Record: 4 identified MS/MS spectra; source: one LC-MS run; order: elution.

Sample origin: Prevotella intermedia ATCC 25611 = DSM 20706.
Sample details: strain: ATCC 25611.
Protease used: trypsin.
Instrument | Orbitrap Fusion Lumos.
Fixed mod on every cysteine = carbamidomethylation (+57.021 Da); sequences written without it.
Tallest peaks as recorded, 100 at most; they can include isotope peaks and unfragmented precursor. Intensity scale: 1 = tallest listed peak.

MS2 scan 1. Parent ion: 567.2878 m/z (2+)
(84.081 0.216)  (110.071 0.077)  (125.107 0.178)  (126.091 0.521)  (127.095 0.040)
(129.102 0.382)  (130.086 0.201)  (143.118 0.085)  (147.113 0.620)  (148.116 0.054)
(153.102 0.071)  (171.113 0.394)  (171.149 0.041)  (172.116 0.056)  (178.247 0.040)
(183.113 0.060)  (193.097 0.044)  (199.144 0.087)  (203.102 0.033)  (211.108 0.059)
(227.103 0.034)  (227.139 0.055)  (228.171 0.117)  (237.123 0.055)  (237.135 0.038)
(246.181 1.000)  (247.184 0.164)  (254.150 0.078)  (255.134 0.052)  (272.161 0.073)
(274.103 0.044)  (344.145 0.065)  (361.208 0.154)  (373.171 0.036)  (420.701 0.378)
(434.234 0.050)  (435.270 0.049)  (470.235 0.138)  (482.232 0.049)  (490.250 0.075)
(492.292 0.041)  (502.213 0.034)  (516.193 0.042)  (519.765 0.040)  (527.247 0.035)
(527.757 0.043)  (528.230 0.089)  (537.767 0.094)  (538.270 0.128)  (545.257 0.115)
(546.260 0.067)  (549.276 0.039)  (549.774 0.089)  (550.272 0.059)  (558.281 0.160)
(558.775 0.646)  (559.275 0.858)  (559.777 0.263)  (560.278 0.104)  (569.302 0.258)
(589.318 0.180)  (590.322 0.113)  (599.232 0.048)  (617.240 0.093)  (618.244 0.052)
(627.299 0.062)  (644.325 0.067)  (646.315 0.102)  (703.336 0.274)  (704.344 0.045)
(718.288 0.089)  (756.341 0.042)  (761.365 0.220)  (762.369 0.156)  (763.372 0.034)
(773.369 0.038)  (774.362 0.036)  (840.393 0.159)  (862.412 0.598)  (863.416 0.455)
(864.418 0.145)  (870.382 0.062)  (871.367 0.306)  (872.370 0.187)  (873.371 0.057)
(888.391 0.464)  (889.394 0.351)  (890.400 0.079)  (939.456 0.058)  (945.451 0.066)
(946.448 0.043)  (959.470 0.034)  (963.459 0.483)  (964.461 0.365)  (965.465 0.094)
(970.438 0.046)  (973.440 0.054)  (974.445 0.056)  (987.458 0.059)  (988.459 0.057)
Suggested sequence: [+42.0106]-KTTGDVEDVK
Match probability: 90%
Peak annotations:
84.081: imm(K-NH3)
129.102: y1-H2O
130.086: y1-NH3
143.118: a1
147.113: y1
148.116: y1 M+1
171.113: b1
172.116: b1 M+1
203.102: int(TT)
228.171: y2-H2O
246.181: y2
247.184: y2 M+1
254.150: b2-H2O
255.134: b2-NH3
272.161: b2
274.103: int(TGD)
344.145: int(DVE)
361.208: y3
373.171: int(TGDV)
482.232: y9²⁺
490.250: y4
527.247: b5-H2O
528.230: b5-NH3
545.257: b5
546.260: b5 M+1
558.281: precursor-H2O²⁺
558.775: precursor-NH3²⁺
559.275: precursor-NH3²⁺ M+1
559.777: precursor-NH3²⁺ M+2
560.278: precursor-NH3²⁺ M+3
589.318: y5
590.322: y5 M+1
627.299: b6-NH3
644.325: b6
756.341: b7-NH3
761.365: y7
762.369: y7 M+1
763.372: y7 M+2
773.369: b7
862.412: y8
863.416: y8 M+1
864.418: y8 M+2
870.382: b8-H2O
871.367: b8-NH3
872.370: b8-NH3 M+1
873.371: b8-NH3 M+2
888.391: b8
889.394: b8 M+1
890.400: b8 M+2
945.451: y9-H2O
946.448: y9-H2O M+1
959.470: a9
963.459: y9
964.461: y9 M+1
965.465: y9 M+2
970.438: b9-NH3
987.458: b9
988.459: b9 M+1

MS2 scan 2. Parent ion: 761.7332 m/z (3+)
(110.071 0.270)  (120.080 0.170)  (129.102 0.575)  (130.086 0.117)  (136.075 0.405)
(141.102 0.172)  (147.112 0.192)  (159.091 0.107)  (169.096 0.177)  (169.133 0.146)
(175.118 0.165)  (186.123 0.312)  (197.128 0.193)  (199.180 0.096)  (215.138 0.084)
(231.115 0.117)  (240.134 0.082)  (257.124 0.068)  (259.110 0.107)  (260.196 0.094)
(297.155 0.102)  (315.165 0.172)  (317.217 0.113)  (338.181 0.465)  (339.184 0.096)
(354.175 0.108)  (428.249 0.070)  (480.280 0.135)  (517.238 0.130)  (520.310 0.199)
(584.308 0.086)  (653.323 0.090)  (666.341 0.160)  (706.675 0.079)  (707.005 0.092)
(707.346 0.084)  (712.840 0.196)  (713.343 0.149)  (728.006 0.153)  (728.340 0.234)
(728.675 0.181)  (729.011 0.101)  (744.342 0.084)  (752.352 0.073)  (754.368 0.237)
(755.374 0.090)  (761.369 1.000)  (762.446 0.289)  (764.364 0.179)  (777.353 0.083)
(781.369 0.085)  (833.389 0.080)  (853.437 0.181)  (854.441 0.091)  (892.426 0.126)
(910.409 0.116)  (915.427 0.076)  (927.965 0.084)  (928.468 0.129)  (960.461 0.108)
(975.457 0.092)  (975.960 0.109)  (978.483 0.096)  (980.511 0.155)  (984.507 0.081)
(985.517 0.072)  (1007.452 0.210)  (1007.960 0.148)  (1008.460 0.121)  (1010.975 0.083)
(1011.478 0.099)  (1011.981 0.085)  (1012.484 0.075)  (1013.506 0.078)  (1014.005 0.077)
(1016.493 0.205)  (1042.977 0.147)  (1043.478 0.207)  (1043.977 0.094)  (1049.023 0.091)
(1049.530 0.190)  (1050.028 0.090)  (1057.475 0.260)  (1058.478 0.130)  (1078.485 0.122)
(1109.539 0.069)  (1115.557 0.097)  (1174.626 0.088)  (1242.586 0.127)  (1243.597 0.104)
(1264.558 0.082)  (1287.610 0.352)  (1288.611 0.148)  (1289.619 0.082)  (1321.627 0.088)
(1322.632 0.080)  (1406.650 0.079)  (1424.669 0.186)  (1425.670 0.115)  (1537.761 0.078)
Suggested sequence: GKEIAFVLHGDVYVTSLDYR via the M+1 peak
Match probability: 99%
Peak annotations:
110.071: imm(H)
120.080: imm(F)
136.075: imm(Y)
169.096: b2-NH3
175.118: y1
186.123: b2
297.155: b3-H2O
315.165: b3
338.181: y2
339.184: y2 M+1
428.249: b4
584.308: b11²⁺
653.323: y5
712.840: y12²⁺
713.343: y12²⁺ M+1
754.368: y6
755.374: y6 M+1
853.437: y7
854.441: y7 M+1
927.965: y16²⁺
928.468: y16²⁺ M+1
984.507: y17²⁺
1016.493: y8
1049.023: y18²⁺
1049.530: y18²⁺ M+1
1050.028: y18²⁺ M+2
1115.557: y9
1287.610: y11
1288.611: y11 M+1
1289.619: y11 M+2
1406.650: y12-H2O
1424.669: y12
1425.670: y12 M+1
1537.761: y13

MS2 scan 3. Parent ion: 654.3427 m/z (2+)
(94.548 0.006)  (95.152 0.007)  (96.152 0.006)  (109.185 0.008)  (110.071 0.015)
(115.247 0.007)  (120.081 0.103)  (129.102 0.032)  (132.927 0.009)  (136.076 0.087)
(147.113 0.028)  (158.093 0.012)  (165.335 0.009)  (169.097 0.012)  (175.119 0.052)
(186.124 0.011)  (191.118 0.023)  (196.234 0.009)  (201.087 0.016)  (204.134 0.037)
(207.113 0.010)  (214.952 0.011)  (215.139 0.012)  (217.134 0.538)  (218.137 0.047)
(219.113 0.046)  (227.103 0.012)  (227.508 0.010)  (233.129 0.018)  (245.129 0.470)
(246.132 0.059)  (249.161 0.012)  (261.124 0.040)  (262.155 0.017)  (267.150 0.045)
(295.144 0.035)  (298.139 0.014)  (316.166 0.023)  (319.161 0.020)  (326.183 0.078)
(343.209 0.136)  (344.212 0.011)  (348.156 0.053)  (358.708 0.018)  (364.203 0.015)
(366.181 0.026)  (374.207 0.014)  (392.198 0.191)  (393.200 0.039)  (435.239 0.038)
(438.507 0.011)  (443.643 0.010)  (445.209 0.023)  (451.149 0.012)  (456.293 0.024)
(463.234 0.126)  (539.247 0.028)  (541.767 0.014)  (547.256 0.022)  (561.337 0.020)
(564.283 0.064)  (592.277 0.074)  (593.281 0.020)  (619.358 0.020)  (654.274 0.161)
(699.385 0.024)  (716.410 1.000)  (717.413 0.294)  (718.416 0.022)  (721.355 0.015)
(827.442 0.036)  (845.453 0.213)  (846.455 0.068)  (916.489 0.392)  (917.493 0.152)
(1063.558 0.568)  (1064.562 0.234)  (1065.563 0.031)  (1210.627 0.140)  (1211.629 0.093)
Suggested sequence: PFFAEPYIPAR
Match probability: 99%
Peak annotations:
120.081: imm(F)
136.076: imm(Y)
158.093: y1-NH3
169.097: int(PA)
175.119: y1
191.118: int(FA-CO)
201.087: int(AE)
217.134: a2
218.137: a2 M+1
219.113: int(FA)
227.103: int(EP)
233.129: int(PY-CO)
245.129: b2
246.132: b2 M+1
261.124: int(PY)
267.150: int(FF-CO)
295.144: int(FF)
298.139: int(AEP)
326.183: y3-NH3
343.209: y3
344.212: y3 M+1
348.156: int(FAE)
358.708: y6²⁺
364.203: a3
366.181: int(FFA)
374.207: int(PYI)
392.198: b3
393.200: b3 M+1
435.239: a4
445.209: int(FAEP)
456.293: y4
463.234: b4
564.283: a5
592.277: b5
593.281: b5 M+1
619.358: y5
699.385: y6-NH3
716.410: y6
717.413: y6 M+1
718.416: y6 M+2
827.442: y7-H2O
845.453: y7
846.455: y7 M+1
916.489: y8
917.493: y8 M+1
1063.558: y9
1064.562: y9 M+1
1065.563: y9 M+2
1210.627: y10
1211.629: y10 M+1

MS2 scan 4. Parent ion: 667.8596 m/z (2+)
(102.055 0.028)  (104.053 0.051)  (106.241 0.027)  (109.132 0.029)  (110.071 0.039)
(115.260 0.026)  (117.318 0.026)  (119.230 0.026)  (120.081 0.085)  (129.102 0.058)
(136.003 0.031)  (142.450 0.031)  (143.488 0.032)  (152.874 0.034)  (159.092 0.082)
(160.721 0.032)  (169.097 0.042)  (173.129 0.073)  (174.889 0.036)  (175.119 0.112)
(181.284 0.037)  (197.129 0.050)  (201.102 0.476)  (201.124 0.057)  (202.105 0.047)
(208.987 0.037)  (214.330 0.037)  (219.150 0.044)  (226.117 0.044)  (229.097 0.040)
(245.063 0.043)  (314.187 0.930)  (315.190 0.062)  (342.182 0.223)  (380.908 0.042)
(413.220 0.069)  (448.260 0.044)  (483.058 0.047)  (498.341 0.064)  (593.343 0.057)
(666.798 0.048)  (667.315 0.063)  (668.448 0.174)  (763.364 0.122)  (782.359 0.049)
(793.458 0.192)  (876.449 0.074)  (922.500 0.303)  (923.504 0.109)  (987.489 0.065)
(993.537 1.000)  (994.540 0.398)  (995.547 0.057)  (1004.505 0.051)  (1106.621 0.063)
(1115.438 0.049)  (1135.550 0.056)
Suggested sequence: [+42.0106]-WLAESLTGFIR
Match probability: 90%
Peak annotations:
102.055: imm(E)
120.081: imm(F)
159.092: imm(W)
173.129: int(SL-CO)
175.119: y1
201.102: a1
201.124: int(SL)
202.105: a1 M+1
229.097: b1
314.187: a2
315.190: a2 M+1
342.182: b2
413.220: b3
593.343: y5
793.458: y7
922.500: y8
923.504: y8 M+1
993.537: y9
994.540: y9 M+1
995.547: y9 M+2
1106.621: y10